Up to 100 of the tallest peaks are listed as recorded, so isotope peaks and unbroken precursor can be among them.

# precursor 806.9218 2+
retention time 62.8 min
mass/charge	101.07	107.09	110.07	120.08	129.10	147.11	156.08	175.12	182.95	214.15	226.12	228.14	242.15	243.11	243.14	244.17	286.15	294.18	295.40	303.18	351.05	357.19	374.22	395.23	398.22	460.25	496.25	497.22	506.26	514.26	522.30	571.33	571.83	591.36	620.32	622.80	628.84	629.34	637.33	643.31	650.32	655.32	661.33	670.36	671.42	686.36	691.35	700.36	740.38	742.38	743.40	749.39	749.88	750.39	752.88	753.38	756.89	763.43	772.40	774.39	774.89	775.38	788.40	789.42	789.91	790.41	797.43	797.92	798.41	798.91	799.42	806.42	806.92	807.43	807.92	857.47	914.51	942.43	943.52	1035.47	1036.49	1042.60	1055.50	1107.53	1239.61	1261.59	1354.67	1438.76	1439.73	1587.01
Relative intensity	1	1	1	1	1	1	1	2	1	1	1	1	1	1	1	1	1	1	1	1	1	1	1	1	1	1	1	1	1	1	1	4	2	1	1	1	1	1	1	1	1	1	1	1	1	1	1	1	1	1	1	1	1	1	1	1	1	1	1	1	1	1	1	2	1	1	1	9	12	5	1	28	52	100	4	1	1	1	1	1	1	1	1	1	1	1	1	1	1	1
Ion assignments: {"175.12": "y1", "303.18": "y2", "374.22": "y3", "671.42": "y6", "914.51": "y8", "571.33": "y10(2+)", "628.84": "y11(2+)", "686.36": "y12(2+)", "242.15": "b2", "942.43": "b8", "1055.50": "b9", "1239.61": "b11", "620.32": "b11(2+)", "286.15": "y2-NH3", "357.19": "y3-NH3", "1354.67": "y12-NH3", "101.07": "a1", "214.15": "a2", "797.92": "parent-H2O(2+)", "798.41": "parent-NH3(2+)", "806.92": "parent(2+)", "571.83": "y10(2+)+i", "629.34": "y11(2+)+i", "798.91": "parent-NH3(2+)+i", "799.42": "parent-NH3(2+)+2i", "807.43": "parent(2+)+i"}
Peptide: QLDDARNELAIAQR [0.99]
Elemental formula: C66H113N23O24
Intensity explained: 76%
Cleavages seen: 9 of 13
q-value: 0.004
Observed mass: 1611.829 Da

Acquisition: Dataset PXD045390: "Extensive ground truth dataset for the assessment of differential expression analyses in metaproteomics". Cleavage enzyme: trypsin. The instrument in this experiment was Orbitrap Exploris 480; ions were fragmented by HCD.